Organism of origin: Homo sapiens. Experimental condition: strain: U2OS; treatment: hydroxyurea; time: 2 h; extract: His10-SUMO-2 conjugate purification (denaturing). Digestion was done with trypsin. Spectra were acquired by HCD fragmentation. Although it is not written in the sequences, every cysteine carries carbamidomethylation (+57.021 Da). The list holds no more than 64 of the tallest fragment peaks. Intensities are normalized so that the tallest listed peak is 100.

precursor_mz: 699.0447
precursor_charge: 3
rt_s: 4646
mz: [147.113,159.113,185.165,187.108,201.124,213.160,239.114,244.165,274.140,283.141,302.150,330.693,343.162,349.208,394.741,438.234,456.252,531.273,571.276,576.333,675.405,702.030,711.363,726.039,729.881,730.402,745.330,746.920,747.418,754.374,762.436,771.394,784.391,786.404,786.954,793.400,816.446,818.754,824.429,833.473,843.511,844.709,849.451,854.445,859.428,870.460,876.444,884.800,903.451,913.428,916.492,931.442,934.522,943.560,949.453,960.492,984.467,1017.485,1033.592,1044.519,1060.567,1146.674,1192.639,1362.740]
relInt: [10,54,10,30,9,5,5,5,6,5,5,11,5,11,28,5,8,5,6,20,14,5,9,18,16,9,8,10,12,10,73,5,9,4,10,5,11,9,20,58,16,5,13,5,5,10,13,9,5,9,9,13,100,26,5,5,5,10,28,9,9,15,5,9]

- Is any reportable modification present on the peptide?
  No modification to report.

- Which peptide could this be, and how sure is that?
  SVSSLSATSELVTASVNLTTK (prob. 0.99)

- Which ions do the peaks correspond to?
  147.113: y1; 349.208: y3; 576.333: y5; 675.405: y6; 762.436: y7; 833.473: y8; 934.522: y9; 1033.592: y10; 1146.674: y11; 1362.740: y13; 187.108: b2; 274.140: b3; 949.453: b10; 816.446: y8-NH3; 343.162: b4-H2O; 931.442: b10-H2O; 1044.519: b11-H2O; 159.113: a2; 185.165: internal LV-CO; 201.124: internal SL; 213.160: internal LV

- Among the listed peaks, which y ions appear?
  y1, y3, y5, y6, y7, y8, y9, y10, y11 and y13.

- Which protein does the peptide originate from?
  Zinc finger protein 518A (ZNF518A, Q6AHZ1), residues 549 to 569.